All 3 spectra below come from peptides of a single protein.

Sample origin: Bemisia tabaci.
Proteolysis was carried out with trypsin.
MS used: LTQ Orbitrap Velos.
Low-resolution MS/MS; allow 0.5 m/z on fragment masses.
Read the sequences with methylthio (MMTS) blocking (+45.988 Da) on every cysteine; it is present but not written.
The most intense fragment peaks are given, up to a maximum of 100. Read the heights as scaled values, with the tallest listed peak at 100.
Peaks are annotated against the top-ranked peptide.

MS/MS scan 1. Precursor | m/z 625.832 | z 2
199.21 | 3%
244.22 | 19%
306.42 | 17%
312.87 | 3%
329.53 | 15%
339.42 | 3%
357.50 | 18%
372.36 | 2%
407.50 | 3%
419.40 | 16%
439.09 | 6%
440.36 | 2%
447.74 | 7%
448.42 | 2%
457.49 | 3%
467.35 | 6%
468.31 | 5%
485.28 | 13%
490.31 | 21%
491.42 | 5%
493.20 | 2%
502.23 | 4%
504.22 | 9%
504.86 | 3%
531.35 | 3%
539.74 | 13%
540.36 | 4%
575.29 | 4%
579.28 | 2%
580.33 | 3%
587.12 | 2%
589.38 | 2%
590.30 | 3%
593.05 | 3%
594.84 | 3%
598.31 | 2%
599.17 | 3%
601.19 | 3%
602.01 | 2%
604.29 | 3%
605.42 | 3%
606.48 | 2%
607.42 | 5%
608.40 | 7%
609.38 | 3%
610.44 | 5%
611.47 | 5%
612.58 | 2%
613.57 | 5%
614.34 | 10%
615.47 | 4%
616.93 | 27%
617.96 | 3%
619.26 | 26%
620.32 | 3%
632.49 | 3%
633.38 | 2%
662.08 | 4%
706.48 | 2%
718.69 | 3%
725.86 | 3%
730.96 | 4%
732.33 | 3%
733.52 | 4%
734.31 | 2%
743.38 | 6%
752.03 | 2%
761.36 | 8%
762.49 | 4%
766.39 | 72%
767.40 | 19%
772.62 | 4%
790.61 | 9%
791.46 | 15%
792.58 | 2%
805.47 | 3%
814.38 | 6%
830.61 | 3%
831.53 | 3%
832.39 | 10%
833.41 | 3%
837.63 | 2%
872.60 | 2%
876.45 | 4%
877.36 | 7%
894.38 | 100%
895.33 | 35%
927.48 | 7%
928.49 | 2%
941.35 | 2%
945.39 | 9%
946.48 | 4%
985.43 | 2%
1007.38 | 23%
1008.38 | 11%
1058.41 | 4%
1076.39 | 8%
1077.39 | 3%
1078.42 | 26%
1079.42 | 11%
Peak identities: y3 +LMR = 419.40; y4 +A = 490.31; y5 +E = 619.26; y6 +F = 766.39; y7 +Q = 894.38; y8 +I = 1007.38; y8 2+ = 504.22; y9 +A = 1078.42; y9 2+ = 539.74; b3 +TAA = 244.22; b5 +IQ = 485.28; b7 +FE = 761.36; b8 +A = 832.39; b9 +L = 945.39; b10 +M = 1076.39; y7-H2O = 876.45; b6-H2O = 614.34; b7-H2O = 743.38; b8-H2O = 814.38; b9-H2O = 927.48; prec-H2O 2+ = 616.93; y4 isotope = 491.42; b6-H2O isotope = 615.47; y5 isotope = 620.32; b7 isotope = 762.49; y6 isotope = 767.40; b8 isotope = 833.41; y7 isotope = 895.33; b9 isotope = 946.48; y8 isotope = 1008.38; b10 isotope = 1077.39; y9 isotope = 1079.42
Call: TAAIQFEALMR (prob. 99%)

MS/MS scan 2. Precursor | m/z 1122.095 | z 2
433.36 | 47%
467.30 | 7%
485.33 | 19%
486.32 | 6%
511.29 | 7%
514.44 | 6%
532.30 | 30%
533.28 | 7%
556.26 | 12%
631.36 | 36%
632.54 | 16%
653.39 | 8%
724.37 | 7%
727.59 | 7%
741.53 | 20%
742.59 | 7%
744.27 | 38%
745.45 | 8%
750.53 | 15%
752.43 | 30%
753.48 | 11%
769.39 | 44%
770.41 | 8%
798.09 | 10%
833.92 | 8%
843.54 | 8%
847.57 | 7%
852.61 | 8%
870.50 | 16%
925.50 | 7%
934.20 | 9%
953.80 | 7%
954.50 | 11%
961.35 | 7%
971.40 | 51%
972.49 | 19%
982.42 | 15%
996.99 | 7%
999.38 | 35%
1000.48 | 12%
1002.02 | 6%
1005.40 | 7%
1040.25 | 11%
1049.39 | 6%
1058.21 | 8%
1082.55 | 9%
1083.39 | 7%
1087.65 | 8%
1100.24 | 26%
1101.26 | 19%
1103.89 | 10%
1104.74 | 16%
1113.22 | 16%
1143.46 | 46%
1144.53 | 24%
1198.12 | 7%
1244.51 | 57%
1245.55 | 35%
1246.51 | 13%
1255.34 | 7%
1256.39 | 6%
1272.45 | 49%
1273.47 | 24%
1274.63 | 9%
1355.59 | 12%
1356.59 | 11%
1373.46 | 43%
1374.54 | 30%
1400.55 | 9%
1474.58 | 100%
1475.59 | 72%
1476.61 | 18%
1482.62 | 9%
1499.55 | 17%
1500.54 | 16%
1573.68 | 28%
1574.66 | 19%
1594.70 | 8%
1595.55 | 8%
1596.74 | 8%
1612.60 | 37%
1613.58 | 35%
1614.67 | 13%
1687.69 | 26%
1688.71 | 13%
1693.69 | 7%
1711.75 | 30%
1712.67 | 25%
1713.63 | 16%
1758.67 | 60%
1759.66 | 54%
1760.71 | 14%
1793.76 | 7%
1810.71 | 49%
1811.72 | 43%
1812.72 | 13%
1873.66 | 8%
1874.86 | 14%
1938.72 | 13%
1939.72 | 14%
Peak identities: y6 = 532.30; y7 +V = 631.36; y8 +I = 744.27; y10 +QV = 971.40; y12 +GD = 1143.46; y13 +T = 1244.51; y14 +E = 1373.46; y15 +T = 1474.58; y16 +V = 1573.68; y17 +N = 1687.69; y18 +A = 1758.67; y19 +D = 1873.66; b5 = 556.26; b7 +NV = 769.39; b9 +TE = 999.38; b10 +T = 1100.24; b12 +GD = 1272.45; b13 +Q = 1400.55; b14 +V = 1499.55; b15 +I = 1612.60; b16 +V = 1711.75; b17 +V = 1810.71; b19 +GA = 1938.72; b20 2+ +A = 1005.40; y14-H2O = 1355.59; b9-NH3 = 982.42; b12-NH3 = 1255.34; b14-NH3 = 1482.62; b15-H2O = 1594.70; b16-H2O = 1693.69; b17-NH3 = 1793.76; prec-H2O 2+ = 1113.22; y6 isotope = 533.28; y7 isotope = 632.54; y8 isotope = 745.45; b7 isotope = 770.41; y10 isotope = 972.49; b9 isotope = 1000.48; b10 isotope = 1101.26; y12 isotope = 1144.53; y13 isotope = 1245.55; b12-NH3 isotope = 1256.39; b12 isotope = 1273.47; y14-H2O isotope = 1356.59; y14 isotope = 1374.54; y15 isotope = 1475.59; b14 isotope = 1500.54; y16 isotope = 1574.66; b15-H2O isotope = 1595.55; b15 isotope = 1613.58; y17 isotope = 1688.71; b16 isotope = 1712.67; y18 isotope = 1759.66; b17 isotope = 1811.72; b19 isotope = 1939.72
Call: KLQDANVTETGDQVIVVGAASK (prob. 99%)

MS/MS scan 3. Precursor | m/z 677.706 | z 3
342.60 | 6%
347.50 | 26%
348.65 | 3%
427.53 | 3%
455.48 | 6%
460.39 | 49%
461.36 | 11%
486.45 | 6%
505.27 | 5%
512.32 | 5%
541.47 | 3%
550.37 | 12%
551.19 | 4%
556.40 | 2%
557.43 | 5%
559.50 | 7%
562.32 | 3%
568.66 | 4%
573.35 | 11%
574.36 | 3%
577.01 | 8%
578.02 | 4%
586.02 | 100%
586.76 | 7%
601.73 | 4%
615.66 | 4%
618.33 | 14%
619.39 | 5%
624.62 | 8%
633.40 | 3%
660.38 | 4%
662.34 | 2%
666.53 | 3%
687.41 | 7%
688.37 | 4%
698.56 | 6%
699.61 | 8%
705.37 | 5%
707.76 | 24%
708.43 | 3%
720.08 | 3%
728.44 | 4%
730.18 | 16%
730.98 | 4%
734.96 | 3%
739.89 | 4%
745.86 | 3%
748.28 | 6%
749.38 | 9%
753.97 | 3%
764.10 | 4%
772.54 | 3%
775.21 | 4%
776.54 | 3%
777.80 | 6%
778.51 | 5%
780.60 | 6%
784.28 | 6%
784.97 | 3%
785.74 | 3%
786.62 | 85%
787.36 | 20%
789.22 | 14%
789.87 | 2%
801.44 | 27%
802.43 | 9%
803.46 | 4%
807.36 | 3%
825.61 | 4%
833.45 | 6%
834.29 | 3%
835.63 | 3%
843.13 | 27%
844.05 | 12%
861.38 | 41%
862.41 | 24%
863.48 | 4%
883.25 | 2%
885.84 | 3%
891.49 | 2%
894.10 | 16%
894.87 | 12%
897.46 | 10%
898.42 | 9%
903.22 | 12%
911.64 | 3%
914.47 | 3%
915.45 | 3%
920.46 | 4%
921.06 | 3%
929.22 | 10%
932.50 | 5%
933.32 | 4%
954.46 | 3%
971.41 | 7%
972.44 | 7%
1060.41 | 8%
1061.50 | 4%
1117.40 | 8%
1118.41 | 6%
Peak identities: y4 = 460.39; y5 +L = 573.35; y6 +N = 687.41; y7 +N = 801.44; y11 2+ = 586.02; y13 2+ +GW = 707.76; y14 2+ +Y = 789.22; y16 2+ +DL = 903.22; b5 = 618.33; b7 +GW = 861.38; b8 +A = 932.50; b13 2+ = 730.18; b14 2+ +L = 786.62; b15 2+ +I = 843.13; b17 2+ +TA = 929.22; y8-NH3 = 897.46; y10 2+ or b10-H2O 2+ = 550.37; y4 isotope = 461.36; y5 isotope = 574.36; b5 isotope = 619.39; y7 isotope = 802.43; b7 isotope = 862.41
Call: LIDLYGWAQGINNLITAR (prob. 99%)

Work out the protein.
Class II aldolase/adducin N-terminal domain-containing protein (BEMITA_LOCUS12856, A0A9P0F8T5).

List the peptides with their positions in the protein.
LIDLYGWAQGINNLITAR (132-149), TAAIQFEALMR (331-341), KLQDANVTETGDQVIVVGAASK (509-530).

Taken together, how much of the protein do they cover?
51 of its 694 residues (7%).